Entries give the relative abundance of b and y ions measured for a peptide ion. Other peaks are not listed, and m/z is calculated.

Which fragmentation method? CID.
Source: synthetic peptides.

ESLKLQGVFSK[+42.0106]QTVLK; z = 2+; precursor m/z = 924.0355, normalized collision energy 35
1700.958: 7 [b15] / 1630.989: 2 [y14]
1587.874: 14 [b14] / 1517.905: 2 [y13]
1488.806: 6 [b13] / 1389.810: 51 [y12]
1387.758: 23 [b12] / 1276.726: 68 [y11]
1259.699: 34 [b11] / 1148.667: 100 [y10]
1091.646: 16 [y9] / 1089.594: 5 [b10]
1002.562: 11 [b9] / 992.578: 73 [y8]
859.514: 35 [y15^2] / 855.493: 24 [b8]
850.983: 11 [b15^2] / 845.509: 35 [y7]
815.998: 26 [y14^2] / 794.441: 11 [b14^2]
759.456: 36 [y13^2] / 758.477: 16 [y6]
756.425: 10 [b7] / 744.906: 35 [b13^2]
699.404: 22 [b6] / 695.409: 3 [y12^2]
694.383: 1 [b12^2] / 638.867: 4 [y11^2]
630.353: 3 [b11^2] / 588.372: 9 [y5]
571.345: 28 [b5] / 546.327: 7 [y9^2]
545.301: 14 [b10^2] / 496.792: 2 [y8^2]
460.313: 48 [y4] / 458.261: 13 [b4]
428.250: 2 [b8^2] / 359.265: 4 [y3]
330.166: 2 [b3] / 260.197: 2 [y2]

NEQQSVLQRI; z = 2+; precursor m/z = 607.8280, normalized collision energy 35
971.563: 18 [y8] / 927.453: 18 [b8]
843.505: 25 [y7] / 799.394: 20 [b7]
715.446: 42 [y6] / 686.310: 19 [b6]
628.414: 15 [y5] / 587.242: 8 [b5]
550.807: 14 [y9^2] / 542.281: 59 [b9^2]
529.346: 100 [y4] / 500.210: 21 [b4]
486.285: 25 [y8^2] / 416.262: 41 [y3]
372.151: 5 [b3] / 314.711: 1 [y5^2]
288.203: 28 [y2] / 244.093: 3 [b2]

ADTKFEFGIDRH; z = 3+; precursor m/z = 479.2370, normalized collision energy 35
1124.526: 2 [b10] / 896.415: 21 [b8]
839.393: 10 [b7] / 744.379: 15 [y6]
692.325: 21 [b6] / 682.833: 29 [y11^2]
640.817: 25 [b11^2] / 625.320: 94 [y10^2]
597.310: 40 [y5] / 574.796: 48 [y9^2]
563.282: 8 [b5] / 562.767: 6 [b10^2]
540.289: 23 [y4] / 510.749: 46 [y8^2]
505.253: 2 [b9^2] / 448.711: 33 [b8^2]
437.214: 8 [y7^2] / 427.205: 100 [y3]
420.200: 52 [b7^2] / 416.214: 10 [b4]
372.693: 46 [y6^2] / 346.666: 6 [b6^2]
312.178: 13 [y2] / 299.159: 25 [y5^2]
288.119: 4 [b3] / 270.648: 15 [y4^2]
214.106: 6 [y3^2] / 187.071: 12 [b2]
156.077: 13 [y1]

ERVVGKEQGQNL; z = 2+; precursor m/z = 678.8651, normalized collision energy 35
1111.585: 11 [b10] / 1071.579: 14 [y10]
983.527: 15 [b9] / 972.511: 12 [y9]
926.505: 38 [b8] / 873.442: 43 [y8]
816.421: 10 [y7] / 798.447: 38 [b7]
688.326: 4 [y6] / 669.404: 90 [b6]
614.344: 79 [y11^2] / 613.318: 100 [b11^2]
559.283: 17 [y5] / 556.296: 26 [b10^2]
541.309: 29 [b5] / 492.267: 6 [b9^2]
484.288: 69 [b4] / 463.756: 1 [b8^2]
431.225: 4 [y4] / 408.714: 3 [y7^2]
385.219: 12 [b3] / 374.203: 1 [y3]
286.151: 17 [b2] / 246.145: 7 [y2]

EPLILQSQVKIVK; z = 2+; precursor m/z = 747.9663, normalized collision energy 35
1348.820: 22 [b12] / 1249.751: 22 [b11]
1155.746: 11 [y10] / 1042.662: 100 [y9]
1008.572: 11 [b9] / 929.578: 67 [y8]
801.519: 56 [y7] / 714.487: 11 [y6]
694.413: 11 [b6] / 683.445: 78 [y12^2]
634.919: 33 [y11^2] / 625.379: 11 [b11^2]
578.377: 11 [y10^2] / 566.355: 11 [b5]
487.360: 22 [y4] / 453.271: 11 [b4]
359.265: 11 [y3] / 246.181: 11 [y2]

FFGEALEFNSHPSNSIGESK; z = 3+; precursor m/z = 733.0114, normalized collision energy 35
1025.479: 6 [y19^2] / 982.445: 1 [b18^2]
951.945: 100 [y18^2] / 923.434: 5 [y17^2]
918.453: 5 [y9] / 858.913: 22 [y16^2]
823.394: 17 [y15^2] / 794.372: 2 [b7]
766.852: 13 [y14^2] / 702.331: 5 [y13^2]
665.329: 3 [b6] / 640.291: 1 [b11^2]
628.797: 3 [y12^2] / 552.245: 1 [b5]
481.208: 2 [b4] / 352.166: 1 [b3]
295.144: 5 [b2] / 267.150: 8 [y5^2]